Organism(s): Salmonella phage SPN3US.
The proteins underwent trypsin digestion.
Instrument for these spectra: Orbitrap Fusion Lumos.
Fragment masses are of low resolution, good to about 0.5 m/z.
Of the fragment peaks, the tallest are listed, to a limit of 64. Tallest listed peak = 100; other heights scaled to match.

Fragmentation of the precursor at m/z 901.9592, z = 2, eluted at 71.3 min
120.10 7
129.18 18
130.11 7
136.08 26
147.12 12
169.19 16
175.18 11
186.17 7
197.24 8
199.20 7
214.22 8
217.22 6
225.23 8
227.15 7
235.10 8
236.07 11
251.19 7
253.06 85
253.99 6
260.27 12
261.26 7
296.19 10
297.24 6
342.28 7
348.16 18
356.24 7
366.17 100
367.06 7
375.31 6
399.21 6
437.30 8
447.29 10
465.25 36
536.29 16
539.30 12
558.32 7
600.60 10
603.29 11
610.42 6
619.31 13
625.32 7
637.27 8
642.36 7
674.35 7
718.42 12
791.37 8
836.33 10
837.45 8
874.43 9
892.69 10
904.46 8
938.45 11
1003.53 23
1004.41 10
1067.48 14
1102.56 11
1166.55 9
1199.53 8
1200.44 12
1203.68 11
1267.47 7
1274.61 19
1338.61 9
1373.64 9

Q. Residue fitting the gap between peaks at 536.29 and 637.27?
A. The residue mass of threonine (T) is 101.05, which matches the gap of 100.98.

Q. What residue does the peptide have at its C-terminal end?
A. It is arginine (R).

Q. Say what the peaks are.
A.
175.18 → y1 +R
603.29 → y5
674.35 → y6 +A
938.45 → y8 +TY
1067.48 → y9 +E
1166.55 → y10 +V
1267.47 → y11 +T
1338.61 → y12 +A
253.06 → b2 +DH
366.17 → b3 +L
465.25 → b4 +V
536.29 → b5 +A
637.27 → b6 +T
1200.44 → b11
625.32 → y11-H2O²⁺
235.10 → b2-H2O
236.07 → b2-NH3
348.16 → b3-H2O
447.29 → b4-H2O
619.31 → b6-H2O
718.42 → b7-H2O
437.30 → a4
136.08 → immonium Y
367.06 → b3+i

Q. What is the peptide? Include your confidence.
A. DHLVATVETYAPLM(+15.99)AR
Reliability: secure, 99%

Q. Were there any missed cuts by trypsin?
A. There are none.